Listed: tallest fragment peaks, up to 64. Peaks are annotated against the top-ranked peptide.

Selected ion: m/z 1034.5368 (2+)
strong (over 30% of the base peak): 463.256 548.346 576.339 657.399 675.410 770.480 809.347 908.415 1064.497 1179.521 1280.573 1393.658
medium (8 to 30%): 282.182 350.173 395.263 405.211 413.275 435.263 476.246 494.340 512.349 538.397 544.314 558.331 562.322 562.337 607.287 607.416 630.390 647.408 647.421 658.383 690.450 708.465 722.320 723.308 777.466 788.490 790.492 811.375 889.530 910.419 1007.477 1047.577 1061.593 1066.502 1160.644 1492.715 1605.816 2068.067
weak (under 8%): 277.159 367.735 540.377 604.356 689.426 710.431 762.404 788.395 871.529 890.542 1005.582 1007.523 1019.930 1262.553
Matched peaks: y12 (1280.57) | b6 (675.41) | y13 (1393.66) | y7 (809.35) | b5 (576.34) | y11 (1179.52) | y8 (908.42) | b6-H2O (657.40) | a5 (548.35) | y10 (1064.50) | b4 (463.26) | b7-H2O (770.48) | b5-H2O (558.33) | b7 (788.49) | y14 (1492.72) | y5 (607.29) | y6 (722.32) | y3 (405.21) | b11 (1160.64) | SVLL internal (413.28) | y9 (1007.48) | b3 (350.17) | a6 (647.41) | b10 (1061.59) | y15 (1605.82) | y4 (476.25) | b8 (889.53) | prec (2068.07) | a4 (435.26) | b8-H2O (871.53) | y12-H2O (1262.55)
Top hit: YSVLLVLTDGVVSDMAETR
Chance of being right: 98%
Mods: none; Elemental formula: C90H150N22O31S; Cleavages seen: 14 of 18; From protein: Copine-6 (CPNE6, O95741); Position in protein: 435-453; Taxon: Homo sapiens; Observed mass: 2067.059 Da; Order not fixed by the main ion series: Y1-V3, E17-R19

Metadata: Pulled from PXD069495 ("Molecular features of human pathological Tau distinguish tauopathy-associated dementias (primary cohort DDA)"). Biological source: Homo sapiens. Sample details: material: cerebral cortex; clinical group: chronic traumatic encephalopathy; extract: sarkosyl-insoluble fraction. The proteins had been digested by trypsin. MS/MS acquired on timsTOF Pro.